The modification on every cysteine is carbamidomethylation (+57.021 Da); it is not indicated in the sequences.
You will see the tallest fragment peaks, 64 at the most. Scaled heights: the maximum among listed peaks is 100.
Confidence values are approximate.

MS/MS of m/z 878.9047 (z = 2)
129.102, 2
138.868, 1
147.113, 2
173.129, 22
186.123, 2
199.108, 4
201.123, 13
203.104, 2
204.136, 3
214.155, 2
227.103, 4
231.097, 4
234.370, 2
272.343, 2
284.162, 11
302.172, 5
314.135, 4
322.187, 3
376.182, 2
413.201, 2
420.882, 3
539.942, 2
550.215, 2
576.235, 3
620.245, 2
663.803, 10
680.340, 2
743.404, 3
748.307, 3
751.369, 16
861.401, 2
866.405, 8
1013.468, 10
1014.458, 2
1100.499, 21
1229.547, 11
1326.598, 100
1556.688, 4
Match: SITEPESFDATQEFR
Reliability: near certain
Also possible: none in contention
Theoretical neutral mass: 1755.7952 Da; Precursor error: -0.2 ppm; Intensity explained: 87%; Backbone bonds with an ion: 10 of 14; Residues whose order the peaks leave open: S1-I2, T11-E13, F14-R15
Assignments: y11 at 1326.598; a2 at 173.129; y9 at 1100.499; y6 at 751.369; b2 at 201.123; b3-H2O at 284.162; y10 at 1229.547; y8 at 1013.468; y11(2+) at 663.803; y7 at 866.405; b3 at 302.172; EP internal at 227.103; TE internal at 231.097; EP-CO internal at 199.108; y13 at 1556.688; PES internal at 314.135; PESFD internal at 576.235; y2 at 322.187; y5 at 680.340; b4-H2O at 413.201; TE-CO internal at 203.104

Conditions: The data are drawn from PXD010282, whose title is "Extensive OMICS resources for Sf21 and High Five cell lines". The study covers Spodoptera frugiperda and Trichoplusia ni. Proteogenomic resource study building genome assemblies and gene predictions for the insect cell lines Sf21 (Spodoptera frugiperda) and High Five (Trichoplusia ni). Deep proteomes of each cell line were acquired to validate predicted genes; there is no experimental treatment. Sample conditions: strain: High Five; material: cells; extract: tryptic peptides, high pH reversed-phase prefractionated; method: MaxQuant Andromeda peak list, HCD FTMS. Protease for the digest: trypsin. Fragment peaks have been charge-reduced to 1+ wherever their charge could be determined.